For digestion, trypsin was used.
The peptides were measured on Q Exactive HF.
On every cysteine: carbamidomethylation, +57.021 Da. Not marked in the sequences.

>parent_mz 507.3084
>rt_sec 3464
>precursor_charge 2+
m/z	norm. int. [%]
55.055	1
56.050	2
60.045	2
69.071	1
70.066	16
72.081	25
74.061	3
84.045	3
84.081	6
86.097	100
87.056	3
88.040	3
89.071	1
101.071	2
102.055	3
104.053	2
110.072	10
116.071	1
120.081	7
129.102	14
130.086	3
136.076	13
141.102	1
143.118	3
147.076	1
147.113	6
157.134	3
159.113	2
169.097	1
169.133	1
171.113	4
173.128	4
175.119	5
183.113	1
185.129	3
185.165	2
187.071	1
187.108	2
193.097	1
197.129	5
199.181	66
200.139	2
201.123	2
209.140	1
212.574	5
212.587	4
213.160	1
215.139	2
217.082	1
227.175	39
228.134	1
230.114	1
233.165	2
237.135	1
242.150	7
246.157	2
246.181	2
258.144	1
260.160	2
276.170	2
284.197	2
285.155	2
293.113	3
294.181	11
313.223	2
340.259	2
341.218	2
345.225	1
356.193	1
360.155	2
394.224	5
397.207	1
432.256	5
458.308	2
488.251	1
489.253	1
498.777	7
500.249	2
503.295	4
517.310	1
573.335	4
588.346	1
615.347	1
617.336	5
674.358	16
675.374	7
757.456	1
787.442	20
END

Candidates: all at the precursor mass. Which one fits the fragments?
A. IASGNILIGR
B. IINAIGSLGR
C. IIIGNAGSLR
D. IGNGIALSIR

Choice C (IIIGNAGSLR).

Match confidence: near certain
Assigned peaks: imm(S) = 60.045, imm(L/I) = 86.097, imm(N) = 87.056, int(IG-CO) = 143.118, int(IG) = 171.113, int(SL-CO) = 173.128, y1 = 175.119, int(SL-H2O) = 183.113, a2 = 199.181, int(SL) = 201.123, b2 = 227.175, int(GSL) = 258.144, int(IIG) = 284.197, int(IGN) = 285.155, b3 = 340.259, int(IGNA) = 356.193, y8++ = 394.224, y4 = 432.256, y5 = 503.295, y6 = 617.336, y7 = 674.358, y8 = 787.442
Probable co-eluting peptide: QEAIDLVAR [z=2] - y2 = 246.157, y3 = 345.225, y4 = 458.308, y5 = 573.335, y7 = 757.456